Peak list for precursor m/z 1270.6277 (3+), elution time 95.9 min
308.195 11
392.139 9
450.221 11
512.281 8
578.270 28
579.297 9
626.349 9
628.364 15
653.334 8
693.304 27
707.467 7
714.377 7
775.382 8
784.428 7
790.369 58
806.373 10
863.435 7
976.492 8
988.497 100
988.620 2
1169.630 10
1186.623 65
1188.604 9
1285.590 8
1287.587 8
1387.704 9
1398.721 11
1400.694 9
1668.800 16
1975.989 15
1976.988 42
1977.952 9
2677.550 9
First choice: AVTSTALSASNFEDALGAQPPLGFYDPLGLLDGASESK 60%; or another sequence or form 40%
Measured neutral mass: 3808.861 Da
Peak assignments: int. PPL at 308.20; int. FED at 392.14; y(4) at 450.22; int. PPLGF at 512.28; y(6) at 578.27; b(7)-18 at 626.35; y(7) at 693.30; b(9)-18 at 784.43; y(8) at 806.37; y(10) at 976.49; y(19)^2+ at 988.50; y(12) at 1186.62; y(16) at 1668.80; y(19) at 1975.99

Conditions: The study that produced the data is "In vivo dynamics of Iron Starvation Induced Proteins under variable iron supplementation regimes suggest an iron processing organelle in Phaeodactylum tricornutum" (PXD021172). Biological source: Phaeodactylum tricornutum. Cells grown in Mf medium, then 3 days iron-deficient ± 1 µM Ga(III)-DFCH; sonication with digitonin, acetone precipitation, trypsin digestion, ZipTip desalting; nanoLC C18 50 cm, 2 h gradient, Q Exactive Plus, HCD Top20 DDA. Experimental condition: material: cells. Proteolysis: trypsin. Data acquired on Q Exactive Plus.